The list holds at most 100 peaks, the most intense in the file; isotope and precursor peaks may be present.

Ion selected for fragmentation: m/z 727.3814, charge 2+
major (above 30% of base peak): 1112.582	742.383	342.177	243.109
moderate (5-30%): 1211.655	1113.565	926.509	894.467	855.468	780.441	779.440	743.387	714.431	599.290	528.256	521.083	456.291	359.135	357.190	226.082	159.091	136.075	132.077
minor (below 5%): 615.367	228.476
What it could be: {"NQVWAIPAPTGGSR": "90%"}
Theoretical neutral mass: 1452.7474 Da; Precursor mass error: +0.6 ppm; Intensity explained: 75%; Backbone bonds with an ion: 5 of 13; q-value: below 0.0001; Precursor neutral mass: 1452.748 Da; Order not fixed by the main ion series: N1-Q2, P7-R14
Ions assigned: 742.38 is y(8), 243.11 is b(2), 342.18 is b(3), 1112.58 is y(11), 926.51 is y(10), 743.39 is y(8) isotope, 855.47 is y(9), 599.29 is b(5), 159.09 is immonium W, 226.08 is b(2)-NH3, 1211.66 is y(12), 528.26 is b(4), 357.19 is internal VWA

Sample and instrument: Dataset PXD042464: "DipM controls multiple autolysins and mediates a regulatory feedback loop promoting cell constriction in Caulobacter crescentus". Species sampled: Caulobacter vibrioides. The protease used was trypsin. Mass spectrometer: Q Exactive Plus. Fragmentation method: HCD.